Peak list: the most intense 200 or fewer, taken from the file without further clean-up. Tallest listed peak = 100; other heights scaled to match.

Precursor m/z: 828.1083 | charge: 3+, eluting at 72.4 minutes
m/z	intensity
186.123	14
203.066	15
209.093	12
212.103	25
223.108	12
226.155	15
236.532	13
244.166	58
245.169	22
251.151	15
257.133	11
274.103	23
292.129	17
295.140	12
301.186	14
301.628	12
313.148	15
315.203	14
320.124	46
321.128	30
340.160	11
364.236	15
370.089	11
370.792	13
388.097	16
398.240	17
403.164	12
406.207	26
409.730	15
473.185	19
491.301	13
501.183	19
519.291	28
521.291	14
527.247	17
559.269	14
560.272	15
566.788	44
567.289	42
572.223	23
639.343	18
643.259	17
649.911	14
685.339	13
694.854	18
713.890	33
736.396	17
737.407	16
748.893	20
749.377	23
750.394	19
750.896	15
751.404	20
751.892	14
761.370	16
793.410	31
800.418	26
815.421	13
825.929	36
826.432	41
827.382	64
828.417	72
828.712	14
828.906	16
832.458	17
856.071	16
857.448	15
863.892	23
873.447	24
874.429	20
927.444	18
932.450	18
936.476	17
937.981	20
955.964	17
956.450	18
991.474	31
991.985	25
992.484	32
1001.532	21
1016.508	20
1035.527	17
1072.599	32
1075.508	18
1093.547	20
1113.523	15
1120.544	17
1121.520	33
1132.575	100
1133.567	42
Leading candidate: VLASNAYLPGPPGLPGGQGPPGSPGPK [90%]
Mods: none | Mass error: +0.6 ppm | Share of listed intensity explained: 30% | Cleavages seen: 10 of 26 | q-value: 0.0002 | From protein: Collagen and calcium-binding EGF domain-containing protein 1 (Ccbe1, Q3MI99) | Location: 240-266 | Precursor neutral mass: 2481.303 Da
Explained peaks: 244.166 y2 +PK, 301.186 y3 +G, 398.240 y4 +P, 639.343 y7 +PGS, 736.396 y8 +P, 793.410 y9 +G, 1035.527 y12 +GGQ, 1132.575 y13 +P, 566.788 y13^2, 748.893 y17^2, 825.929 y19^2 +PG, 832.458 b8, 226.155 y2-18, 815.421 b8-17, 212.103 internal-PGG, 340.160 internal-PGGQ, 406.207 internal-PGPPG, 519.291 internal-PGPPGL, 245.169 y2+i, 567.289 y13^2+i, 826.432 y19^2+i

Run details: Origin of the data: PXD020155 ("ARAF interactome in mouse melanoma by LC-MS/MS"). Species sampled: Mus musculus. Sample details: strain: NRAS-mutated mouse melanoma cells; material: cultured melanoma cells; medium: HAM F-12 with 10% fetal bovine serum; extract: anti-ARAF immunoprecipitation, on-bead tryptic digest. The peptides come from proteins digested with trypsin. Measured on Q Exactive HF-X (HCD).